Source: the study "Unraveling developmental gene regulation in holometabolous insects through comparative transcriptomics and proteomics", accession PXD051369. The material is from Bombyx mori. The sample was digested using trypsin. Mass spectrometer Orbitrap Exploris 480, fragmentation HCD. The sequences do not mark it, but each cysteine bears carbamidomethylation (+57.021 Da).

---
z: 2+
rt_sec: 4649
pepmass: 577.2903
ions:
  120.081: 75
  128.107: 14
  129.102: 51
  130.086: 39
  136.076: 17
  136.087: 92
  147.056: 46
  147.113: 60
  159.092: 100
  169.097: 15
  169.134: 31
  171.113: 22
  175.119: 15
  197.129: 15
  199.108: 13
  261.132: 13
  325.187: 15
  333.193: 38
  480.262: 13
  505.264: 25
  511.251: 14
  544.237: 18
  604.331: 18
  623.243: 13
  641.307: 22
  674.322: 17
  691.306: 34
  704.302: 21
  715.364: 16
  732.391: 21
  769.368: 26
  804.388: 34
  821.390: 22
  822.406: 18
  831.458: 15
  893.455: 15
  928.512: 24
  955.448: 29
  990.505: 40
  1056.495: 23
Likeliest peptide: (+26.02)-HPALNDFWK (more likely than not)
Peak labels: y1+ at 147.11 | y2+ at 333.19 | y3+ at 480.26 | y6+ at 822.41 | y7+ at 893.46 | y8+ at 990.51 | b2+ at 261.13 | b6+ at 674.32 | b7+ at 821.39 | y1-H2O+ at 129.10 | y1-NH3+ at 130.09 | y6-H2O+ at 804.39 | a1+ at 136.09 | int(PA) at 169.10 | int(PALND) at 511.25 | immonium F at 120.08 | immonium W at 159.09